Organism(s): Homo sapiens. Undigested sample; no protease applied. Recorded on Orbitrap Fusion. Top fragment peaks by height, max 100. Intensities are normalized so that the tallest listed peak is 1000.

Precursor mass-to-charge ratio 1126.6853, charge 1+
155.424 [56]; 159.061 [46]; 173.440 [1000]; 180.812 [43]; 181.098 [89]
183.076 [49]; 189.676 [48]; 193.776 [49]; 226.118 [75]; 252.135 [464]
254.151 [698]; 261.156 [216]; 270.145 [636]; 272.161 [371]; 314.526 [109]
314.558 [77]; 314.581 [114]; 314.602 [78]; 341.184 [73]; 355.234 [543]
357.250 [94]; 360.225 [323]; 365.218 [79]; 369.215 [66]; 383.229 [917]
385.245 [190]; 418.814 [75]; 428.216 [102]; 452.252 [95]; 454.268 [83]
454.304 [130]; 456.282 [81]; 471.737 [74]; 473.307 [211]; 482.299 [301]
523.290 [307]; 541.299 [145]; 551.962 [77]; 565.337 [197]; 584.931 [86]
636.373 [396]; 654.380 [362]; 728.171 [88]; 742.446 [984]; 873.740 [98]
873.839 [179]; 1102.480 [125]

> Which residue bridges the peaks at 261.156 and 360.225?
The gap equals 99.069 and corresponds to valine (V), which has a residue mass of 99.068.

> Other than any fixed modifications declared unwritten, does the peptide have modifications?
Modifications to report: none.

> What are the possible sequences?
ASILPTAIVNK
Chance of being right: 0.99
Next best: n/a

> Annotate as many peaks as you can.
{"y2 +NK": 261.156, "y3 +V": 360.225, "y4 +I": 473.307, "y7 +PTA": 742.446, "b3 +ASI": 272.161, "b4 +L": 385.245, "b5 +P": 482.299, "b7 +TA": 654.380, "b6-H2O": 565.337, "b7-H2O": 636.373, "a4": 357.250, "a5": 454.304, "PTA-H2O internal": 252.135, "PTA internal": 270.145, "LPTA internal": 383.229}

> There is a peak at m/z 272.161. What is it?
m/z 272.161 represents b3, namely the first 3 residues (ASI), charge 1+.

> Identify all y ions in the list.
y2, y3, y4 and y7.

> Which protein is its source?
Zinc finger protein ZFPM2 (ZFPM2, Q8WW38), residues 237 to 247.